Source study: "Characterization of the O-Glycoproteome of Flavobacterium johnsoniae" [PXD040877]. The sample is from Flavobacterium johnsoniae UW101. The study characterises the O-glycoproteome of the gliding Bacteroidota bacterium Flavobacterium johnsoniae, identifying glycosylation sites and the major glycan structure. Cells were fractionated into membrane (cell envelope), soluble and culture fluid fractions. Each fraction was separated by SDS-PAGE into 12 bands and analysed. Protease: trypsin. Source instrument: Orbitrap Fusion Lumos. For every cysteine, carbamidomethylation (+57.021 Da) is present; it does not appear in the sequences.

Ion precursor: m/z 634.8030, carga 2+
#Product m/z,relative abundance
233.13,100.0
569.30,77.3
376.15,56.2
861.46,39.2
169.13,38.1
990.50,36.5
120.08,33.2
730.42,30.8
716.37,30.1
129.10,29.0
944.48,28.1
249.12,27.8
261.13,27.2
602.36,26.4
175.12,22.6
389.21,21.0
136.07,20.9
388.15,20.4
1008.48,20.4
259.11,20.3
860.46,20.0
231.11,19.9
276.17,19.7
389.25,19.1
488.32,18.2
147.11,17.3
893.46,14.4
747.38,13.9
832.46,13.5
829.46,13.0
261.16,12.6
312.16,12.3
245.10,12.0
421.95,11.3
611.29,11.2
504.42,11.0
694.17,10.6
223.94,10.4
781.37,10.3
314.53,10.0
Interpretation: M(+15.99)IDLFPM(+15.99)ANGK
Probability: 90%
Mods: oxidation on M1 and oxidation on M7; Calculated monoisotopic mass: 1267.5941 Da; Explained intensity: 49%; Backbone bonds with an ion: 4 of 10; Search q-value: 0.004; Protein's organism: Flavobacterium johnsoniae; Order not shown by the fragments: M1-I2, L4-M7, A8-G10
Annotated peaks:
mz,ion
147.11,y1
389.21,y4
893.46,y8
1008.48,y9
261.13,b2
376.15,b3
129.10,y1-H2O
569.30,y6-CH4SO
716.37,y7-CH4SO
829.46,y8-CH4SO
944.48,y9-CH4SO
312.16,b3-CH4SO
233.13,a2
120.08,Imm-F
Probably co-isolated: EFEMQNVITR [z=2] - y1 175.12, y2 276.17, y3 389.25, y4 488.32, y5 602.36, y6 730.42, y7 861.46, y8 990.50